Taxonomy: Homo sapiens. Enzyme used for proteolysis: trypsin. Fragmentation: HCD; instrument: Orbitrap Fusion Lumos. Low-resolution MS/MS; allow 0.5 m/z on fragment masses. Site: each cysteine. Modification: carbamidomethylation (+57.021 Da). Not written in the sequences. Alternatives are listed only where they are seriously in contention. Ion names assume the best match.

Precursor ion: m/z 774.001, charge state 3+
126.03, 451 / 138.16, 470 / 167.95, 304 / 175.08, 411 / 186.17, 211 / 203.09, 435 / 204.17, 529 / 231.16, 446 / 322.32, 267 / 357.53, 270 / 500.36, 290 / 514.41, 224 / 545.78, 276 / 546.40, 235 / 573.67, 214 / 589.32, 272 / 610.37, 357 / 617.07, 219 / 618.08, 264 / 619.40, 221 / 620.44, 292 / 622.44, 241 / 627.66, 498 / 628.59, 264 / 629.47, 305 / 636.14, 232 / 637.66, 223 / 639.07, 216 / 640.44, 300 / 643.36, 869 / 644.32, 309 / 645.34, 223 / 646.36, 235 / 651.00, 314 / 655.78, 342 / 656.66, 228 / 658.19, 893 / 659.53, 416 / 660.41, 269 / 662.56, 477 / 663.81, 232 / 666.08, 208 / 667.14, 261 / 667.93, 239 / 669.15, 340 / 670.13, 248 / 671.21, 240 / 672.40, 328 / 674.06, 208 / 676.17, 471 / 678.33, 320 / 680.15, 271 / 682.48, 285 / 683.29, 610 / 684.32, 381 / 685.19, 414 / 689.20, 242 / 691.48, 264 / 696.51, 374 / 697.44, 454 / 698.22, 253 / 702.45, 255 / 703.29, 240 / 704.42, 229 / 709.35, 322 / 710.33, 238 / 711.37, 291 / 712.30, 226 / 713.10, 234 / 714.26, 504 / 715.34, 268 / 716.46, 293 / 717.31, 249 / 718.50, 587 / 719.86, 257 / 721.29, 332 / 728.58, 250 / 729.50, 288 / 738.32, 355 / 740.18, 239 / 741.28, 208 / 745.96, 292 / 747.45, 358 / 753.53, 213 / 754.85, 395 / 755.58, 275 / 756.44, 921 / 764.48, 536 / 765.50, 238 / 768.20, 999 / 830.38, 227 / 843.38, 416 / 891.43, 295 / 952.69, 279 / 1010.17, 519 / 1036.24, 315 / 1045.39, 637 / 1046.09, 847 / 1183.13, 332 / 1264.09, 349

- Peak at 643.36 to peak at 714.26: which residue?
  gap=70.90; residue=alanine (A); residue mass=71.04

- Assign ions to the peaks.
  y1 (175.08), a2 (203.09), b2 (231.16), y5^2 (322.32), y4 (546.40), y10^2 (573.67), b12-H2O^2 or y11-H2O^2 (622.44), y5 (643.36), y5 13C (644.32), y19^3 (697.44), y6 (714.26), y6 13C (715.34), p-H2O^3 (768.20), y15^2 or b16-H2O^2 (830.38), y7 (843.38), y17^2 (952.69), y18^2 (1010.17), y19^2 (1045.39)

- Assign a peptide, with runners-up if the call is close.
  TEADEDRGQGDSSEEAPKQDR (99%)

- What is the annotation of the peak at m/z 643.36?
  The peak at m/z 643.36 is the ion y5, which here means the last 5 residues (PKQDR), charge 1+.

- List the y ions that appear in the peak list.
  y1, y4, y5, y6, y7, y10, y17, y18 and y19.

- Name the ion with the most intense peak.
  The identity of the m/z 768.20 peak is p-H2O^3: the whole peptide after loss of water.

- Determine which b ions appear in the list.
  b2.